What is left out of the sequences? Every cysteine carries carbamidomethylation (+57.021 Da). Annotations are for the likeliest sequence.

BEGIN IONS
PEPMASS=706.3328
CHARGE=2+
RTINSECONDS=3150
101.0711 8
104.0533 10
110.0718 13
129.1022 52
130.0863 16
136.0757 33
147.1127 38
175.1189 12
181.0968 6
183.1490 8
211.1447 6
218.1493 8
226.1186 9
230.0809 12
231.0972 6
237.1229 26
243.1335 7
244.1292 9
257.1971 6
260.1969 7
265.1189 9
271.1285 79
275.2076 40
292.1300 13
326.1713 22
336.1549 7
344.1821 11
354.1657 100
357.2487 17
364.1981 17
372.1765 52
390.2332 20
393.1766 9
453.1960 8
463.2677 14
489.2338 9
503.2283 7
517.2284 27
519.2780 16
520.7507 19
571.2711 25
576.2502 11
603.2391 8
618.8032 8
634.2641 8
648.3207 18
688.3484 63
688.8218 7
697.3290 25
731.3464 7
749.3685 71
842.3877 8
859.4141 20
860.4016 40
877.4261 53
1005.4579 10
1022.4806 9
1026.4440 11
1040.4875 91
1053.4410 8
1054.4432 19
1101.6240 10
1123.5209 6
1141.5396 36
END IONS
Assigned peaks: b3-H2O at 354.1657 | y8 at 1040.4875 | b2 at 271.1285 | y6 at 749.3685 | y7 at 877.4261 | b3 at 372.1765 | y1-H2O at 129.1022 | y7-NH3 at 860.4016 | y2 at 275.2076 | y1 at 147.1127 | y9 at 1141.5396 | immonium Y at 136.0757 | b4-H2O at 517.2284 | internal TY-CO at 237.1229 | parent-H2O 2+ at 697.3290 | y9 2+ at 571.2711 | y3 at 390.2332 | y7-H2O at 859.4141 | y8 2+ at 520.7507 | y5 at 648.3207 | y1-NH3 at 130.0863 | y4 at 519.2780 | internal YQ at 292.1300 | a3 at 344.1821 | internal TYQ at 393.1766 | internal TY at 265.1189 | y8-H2O at 1022.4806 | internal DK at 244.1292 | y10-H2O 2+ at 618.8032 | immonium Q at 101.0711 | a2 at 243.1335 | y2-H2O at 257.1971 | internal TE at 231.0972 | y9-H2O at 1123.5209
Proposed sequence: (+27.99)-ELTYQTEEDKK
Confidence in the match: 90%
Runners-up: none
PTMs: formylation on the N-terminus
Monoisotopic mass: 1410.6515 Da
Mass error: -0.3 ppm
Intensity explained: 73%
Bond coverage: 9 of 10
Protein match: Myosin-6 (Myh6, Q02566)
Residues: 1851-1861
Order not fixed by the main ion series: E1-L2

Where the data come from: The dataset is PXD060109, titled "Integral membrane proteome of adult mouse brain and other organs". Organism of origin: Mus musculus. The sample: genotype: wild type; material: heart; extract: integral membrane fraction (carbonate-extracted); time: adult. Cleaved with trypsin.